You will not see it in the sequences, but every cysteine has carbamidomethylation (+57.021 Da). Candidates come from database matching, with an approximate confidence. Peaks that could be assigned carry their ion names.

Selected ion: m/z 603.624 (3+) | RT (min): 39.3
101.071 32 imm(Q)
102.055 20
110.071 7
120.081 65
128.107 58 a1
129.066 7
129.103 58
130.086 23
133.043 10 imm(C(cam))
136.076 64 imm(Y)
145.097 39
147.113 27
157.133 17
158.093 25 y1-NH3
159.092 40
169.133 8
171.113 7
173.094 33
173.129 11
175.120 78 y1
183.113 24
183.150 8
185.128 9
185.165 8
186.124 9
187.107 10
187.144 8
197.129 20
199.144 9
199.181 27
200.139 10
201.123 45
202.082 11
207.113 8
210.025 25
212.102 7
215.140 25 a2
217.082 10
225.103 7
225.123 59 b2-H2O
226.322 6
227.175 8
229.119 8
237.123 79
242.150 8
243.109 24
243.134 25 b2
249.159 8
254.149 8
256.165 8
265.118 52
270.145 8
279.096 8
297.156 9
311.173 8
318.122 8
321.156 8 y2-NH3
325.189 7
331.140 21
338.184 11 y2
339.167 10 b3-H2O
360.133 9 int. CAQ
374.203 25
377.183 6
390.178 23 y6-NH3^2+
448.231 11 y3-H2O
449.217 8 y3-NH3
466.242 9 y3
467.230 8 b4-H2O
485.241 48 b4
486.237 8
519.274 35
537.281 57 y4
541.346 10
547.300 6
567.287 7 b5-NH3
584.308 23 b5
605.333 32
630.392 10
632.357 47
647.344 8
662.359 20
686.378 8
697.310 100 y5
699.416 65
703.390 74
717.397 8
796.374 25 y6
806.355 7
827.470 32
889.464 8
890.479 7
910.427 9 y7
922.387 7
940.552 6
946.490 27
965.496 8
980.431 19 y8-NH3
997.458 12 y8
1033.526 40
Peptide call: [Acetyl]-ISNQVDLSNVCAQYR (confidence 0.99)
Modified residues: acetylation on the N-terminus; Chemical formula: C75H121N23O27S; From protein: Nuclear pore complex protein Nup155 (NUP155, O75694); Protein positions: 907-921; Taxon: Homo sapiens; Neutral mass: 1807.850 Da

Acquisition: In terms of species, the sample is from Homo sapiens. Recorded for this sample: material: ejaculated spermatozoa. Peptides were generated by digestion with trypsin. The data were collected using HCD fragmentation.